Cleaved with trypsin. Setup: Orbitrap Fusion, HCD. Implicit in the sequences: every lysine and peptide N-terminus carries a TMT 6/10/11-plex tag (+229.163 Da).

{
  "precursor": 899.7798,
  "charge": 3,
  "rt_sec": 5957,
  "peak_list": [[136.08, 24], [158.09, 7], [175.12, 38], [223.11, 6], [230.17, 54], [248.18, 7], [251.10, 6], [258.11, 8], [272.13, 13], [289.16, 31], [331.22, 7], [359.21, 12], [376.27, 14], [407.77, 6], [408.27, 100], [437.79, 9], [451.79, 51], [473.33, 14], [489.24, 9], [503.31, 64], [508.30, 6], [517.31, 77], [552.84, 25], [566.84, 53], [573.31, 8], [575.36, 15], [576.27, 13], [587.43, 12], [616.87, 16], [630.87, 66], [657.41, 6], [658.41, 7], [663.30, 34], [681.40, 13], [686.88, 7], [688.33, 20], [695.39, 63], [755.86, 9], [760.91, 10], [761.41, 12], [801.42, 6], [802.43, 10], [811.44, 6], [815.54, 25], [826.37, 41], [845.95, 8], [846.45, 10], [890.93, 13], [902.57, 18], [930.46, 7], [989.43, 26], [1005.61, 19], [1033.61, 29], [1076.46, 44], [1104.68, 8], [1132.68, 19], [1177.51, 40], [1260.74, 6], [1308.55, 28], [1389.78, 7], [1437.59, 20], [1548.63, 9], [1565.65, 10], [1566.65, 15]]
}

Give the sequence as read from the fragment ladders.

Converting the precursor at m/z 899.7798 (3+) to neutral mass gives 2696.318 Da.

y ions, from the C-terminus, starting at water plus a proton (19.018):
y1 175.12: +156.10 = R
y2 289.16: +114.04 = N
y4 489.24: +200.08 = a gap (could be A + E, or C + P, in either order)
y5 576.27: +87.03 = S
y6 663.30: +87.03 = S
y7 826.37: +163.07 = Y
y8 989.43: +163.06 = Y
y9 1076.46: +87.03 = S
y10 1177.51: +101.05 = T
y11 1308.55: +131.04 = M
y12 1437.59: +129.04 = E
y13 1565.65: +128.06 = Q
Spacing between the final y ion and MH+: 1131.67 = a stretch that the mass alone does not identify

Beginning at a proton (1.007), read the b ions from the N-terminus:
b1 587.43: +586.42 = K(+229.16) with the terminal +229.16
b3 815.54: +228.11 = a gap (could be D + L/I, or E + V, or M + P, in either order)
b4 902.57: +87.03 = S
b5 1033.61: +131.04 = M
b6 1132.68: +99.07 = V
b7 1260.74: +128.06 = Q
b8 1389.78: +129.04 = E

That gives K[gap 228.11]SMVQEMTSYYSS[gap 200.08]NR; these steps do not settle the rest.

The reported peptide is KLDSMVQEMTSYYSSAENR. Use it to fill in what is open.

LD weighs 228.111, for the gap of 228.11.
AE weighs 200.080, for the gap of 200.08.
Its calculated mass is 2696.319 Da, and the precursor gives 2696.318.

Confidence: confident
Identified fragments: 136.08 [imm. Y] | 158.09 [y1-NH3] | 175.12 [y1] | 223.11 [int(SY-CO)] | 230.17 [cleaved tag] | 251.10 [int(SY)] | 258.11 [int(QE)] | 272.13 [y2-NH3] | 289.16 [y2] | 408.27 [b3++] | 451.79 [b4++] | 489.24 [y4] | 508.30 [b5-H2O++] | 517.31 [b5++] | 566.84 [b6++] | 576.27 [y5] | 587.43 [b1] | 630.87 [b7++] | 663.30 [y6] | 686.88 [b8-NH3++] | 695.39 [b8++] | 760.91 [b9++] | 761.41 [b9++ isotope] | 802.43 [b10-H2O++] | 811.44 [b10++] | 815.54 [b3] | 826.37 [y7] | 845.95 [b11-H2O++] | 846.45 [b11-H2O++ isotope] | 902.57 [b4] | 989.43 [y8] | 1005.61 [a5] | 1033.61 [b5] | 1076.46 [y9] | 1104.68 [a6] | 1132.68 [b6] | 1177.51 [y10] | 1260.74 [b7] | 1308.55 [y11] | 1389.78 [b8] | 1437.59 [y12] | 1548.63 [y13-NH3] | 1565.65 [y13] | 1566.65 [y13 isotope]